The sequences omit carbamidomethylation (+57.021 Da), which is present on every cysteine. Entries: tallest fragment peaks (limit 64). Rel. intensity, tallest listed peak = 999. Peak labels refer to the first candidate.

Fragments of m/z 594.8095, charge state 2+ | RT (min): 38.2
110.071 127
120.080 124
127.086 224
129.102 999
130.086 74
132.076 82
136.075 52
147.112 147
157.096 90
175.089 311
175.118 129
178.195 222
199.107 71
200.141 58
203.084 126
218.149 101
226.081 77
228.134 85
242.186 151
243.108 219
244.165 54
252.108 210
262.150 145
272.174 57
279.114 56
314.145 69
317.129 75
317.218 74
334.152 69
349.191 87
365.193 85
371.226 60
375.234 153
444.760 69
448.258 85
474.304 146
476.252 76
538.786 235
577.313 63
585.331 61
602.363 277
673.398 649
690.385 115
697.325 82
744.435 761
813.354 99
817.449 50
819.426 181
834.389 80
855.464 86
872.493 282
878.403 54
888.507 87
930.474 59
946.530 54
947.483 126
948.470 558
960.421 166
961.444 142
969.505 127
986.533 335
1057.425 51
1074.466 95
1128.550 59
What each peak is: 744.44 [y7] | 673.40 [y6] | 986.53 [y9] | 175.09 [a2] | 872.49 [y8] | 602.36 [y5] | 375.23 [y3] | 474.30 [y4] | 262.15 [y2] | 175.12 [y1] | 969.51 [y9-NH3] | 203.08 [b2] | 855.46 [y8-NH3] | 317.13 [b3] | 314.15 [internal-NQA] | 585.33 [y5-NH3]
Best candidate: AMNQAAQVLSR, 0.99
Chemical formula: C48H85N17O16S
Calculated mass: 1187.6081 Da
Precursor error: -3.1 ppm
Bond coverage: 9 of 10
Organism: Homo sapiens
Residues the ladder does not order: A1-M2
Likely also present: LKEEIEVMAK (2+), giving 147.11 [y1] | 218.15 [y2] | 242.19 [b2] | 349.19 [y3] | 371.23 [b3] | 448.26 [y4] | 690.39 [y6] | 819.43 [y7] | 948.47 [y8]

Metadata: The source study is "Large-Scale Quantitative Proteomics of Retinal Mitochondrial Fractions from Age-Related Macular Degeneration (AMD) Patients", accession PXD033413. organism=Homo sapiens. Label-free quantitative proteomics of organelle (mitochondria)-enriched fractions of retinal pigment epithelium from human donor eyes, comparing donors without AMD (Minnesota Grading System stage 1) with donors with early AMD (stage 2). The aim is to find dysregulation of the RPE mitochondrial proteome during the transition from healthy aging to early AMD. Sample details: material: retinal pigment epithelium, organelle-enriched fraction; clinical group: early AMD (Minnesota Grading System stage 2). Enzymatic digestion was performed using trypsin. The instrument in this experiment was Orbitrap Fusion Lumos.